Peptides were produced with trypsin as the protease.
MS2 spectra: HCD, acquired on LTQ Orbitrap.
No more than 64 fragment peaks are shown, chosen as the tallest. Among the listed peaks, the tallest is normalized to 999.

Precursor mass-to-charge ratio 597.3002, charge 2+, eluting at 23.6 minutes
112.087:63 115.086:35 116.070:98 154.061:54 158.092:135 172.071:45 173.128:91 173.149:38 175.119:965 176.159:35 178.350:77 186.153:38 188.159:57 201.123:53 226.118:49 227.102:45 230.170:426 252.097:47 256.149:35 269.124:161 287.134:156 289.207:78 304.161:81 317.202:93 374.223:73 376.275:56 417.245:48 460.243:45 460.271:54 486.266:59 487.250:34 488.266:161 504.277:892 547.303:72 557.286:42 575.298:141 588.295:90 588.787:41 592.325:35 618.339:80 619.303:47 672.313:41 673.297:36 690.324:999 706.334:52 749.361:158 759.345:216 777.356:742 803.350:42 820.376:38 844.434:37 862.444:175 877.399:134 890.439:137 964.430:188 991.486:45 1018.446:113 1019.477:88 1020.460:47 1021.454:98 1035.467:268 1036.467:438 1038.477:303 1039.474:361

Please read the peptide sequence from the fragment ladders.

Precursor record: m/z 597.3002 | charge 2+ | neutral mass 1192.586 Da.

Stepping through the y ions from the C-terminus, beginning from water plus a proton (19.018):
y1 175.119: +156.101 = R
y2 304.161: +129.042 = E
y3 417.245: +113.084 = L/I
y4 504.277: +87.032 = S
y5 619.303: +115.026 = D
y6 706.334: +87.031 = S
y7 820.376: +114.042 = N
y8 877.399: +57.023 = G
Last y ion to whole peptide (MH+): 316.19 = S with the terminal +229.16

The b ladder begins at 1.007 (a proton) and is read from the N-terminus:
b1 317.202: +316.195 = S with the terminal +229.16
b2 374.223: +57.021 = G
b3 488.266: +114.043 = N
b4 575.298: +87.032 = S
b5 690.324: +115.026 = D
b6 777.356: +87.032 = S
b7 890.439: +113.083 = L/I
b8 1019.477: +129.038 = E
What is left from the last b ion to MH+ less water: 156.11 = R

Match = [TMT6plex]-SGNSDSIER, mass (calc.) = 1192.589 Da. The masses do not tell L from I, so that choice is not read from the ladders.

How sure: 0.99
Peak assignments: y1 175.12, y2 304.16, y3 417.25, y4 504.28, y5 619.30, y6 706.33, y7 820.38, y8 877.40, b1 317.20, b2 374.22, b3 488.27, b4 575.30, b5 690.32, b6 777.36, b7 890.44, b8 1019.48, y1-NH3 158.09, y2-NH3 287.13, y4-H2O 486.27, y4-NH3 487.25, y7-NH3 803.35, b4-H2O 557.29, b5-H2O 672.31, b5-NH3 673.30, b6-H2O 759.35, a1 289.21, a3 460.27, a4 547.30, a6 749.36, a7 862.44, a8 991.49, prec-H2O++ 588.30, prec-NH3++ 588.79, GN internal 172.07, SI-CO internal 173.13, SI internal 201.12, immonium R-NH3 112.09, whole tag 230.17